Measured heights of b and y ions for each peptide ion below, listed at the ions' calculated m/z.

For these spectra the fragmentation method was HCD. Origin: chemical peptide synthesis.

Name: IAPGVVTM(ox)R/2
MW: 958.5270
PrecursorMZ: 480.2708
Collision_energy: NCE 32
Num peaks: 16
175.1190 7 y1
185.1284 14 b2
282.1812 1 b3
322.1544 3 y2
339.2027 1 b4
339.6838 1 y6++
388.2102 100 y7++
423.2020 9 y3
423.7287 3 y8++
438.2711 1 b5
522.2704 18 y4
537.3395 1 b6
621.3389 9 y5
678.3604 25 y6
775.4131 16 y7
846.4502 1 y8

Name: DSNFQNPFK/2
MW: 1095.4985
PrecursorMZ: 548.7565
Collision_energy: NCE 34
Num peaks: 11
147.1128 61 y1
203.0663 16 b2
294.1812 24 y2
317.1092 13 b3
391.2340 100 y3
464.1776 7 b4
505.2769 49 y4
633.3355 25 y5
780.4039 53 y6
894.4468 22 y7
981.4789 5 y8

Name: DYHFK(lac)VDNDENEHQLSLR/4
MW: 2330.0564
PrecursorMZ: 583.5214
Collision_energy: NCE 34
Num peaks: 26
175.1190 34 y1
288.2030 18 y2
375.2350 47 y3
377.2219 31 y6++
382.1741 16 b5++
416.1565 89 b3
441.7432 14 y7++
488.3191 45 y4
498.7647 24 y8++
563.2249 54 b4
563.2860 26 y9++
616.3777 69 y5
620.7994 39 y10++
677.8209 31 y11++
735.3344 52 y12++
753.4366 59 y6
763.3409 100 b5
784.8686 5 y13++
862.4094 22 b6
882.4792 34 y7
977.4363 10 b7
996.5221 21 y8
1091.4792 2 b8
1108.5220 3 y17++
1125.5647 7 y9
1240.5917 3 y10

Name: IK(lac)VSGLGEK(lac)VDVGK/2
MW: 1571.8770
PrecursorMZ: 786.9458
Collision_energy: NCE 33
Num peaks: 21
147.1128 11 y1
204.1343 17 y2
303.2027 13 y3
314.2074 100 b2
413.2758 20 b3
418.2296 21 y4
500.3079 2 b4
517.2980 16 y5
528.8004 1 b9++
557.3293 3 b5
670.4134 2 b6
717.4141 12 y6
730.4037 1 y13++
846.4567 4 y7
903.4782 32 y8
1016.5623 8 y9
1056.5935 5 b9
1073.5837 18 y10
1155.6620 2 b10
1160.6157 63 y11
1259.6842 57 y12

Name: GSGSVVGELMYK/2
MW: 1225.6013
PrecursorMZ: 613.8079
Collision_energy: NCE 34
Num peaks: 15
145.0608 19 b2
147.1128 41 y1
202.0822 4 b3
289.1143 10 b4
310.1761 54 y2
388.1827 3 b5
420.2202 5 y7++
441.2166 24 y3
554.3007 21 y4
683.3433 11 y5
740.3647 76 y6
839.4332 100 y7
938.5016 24 y8
1025.5336 9 y9
1082.5551 10 y10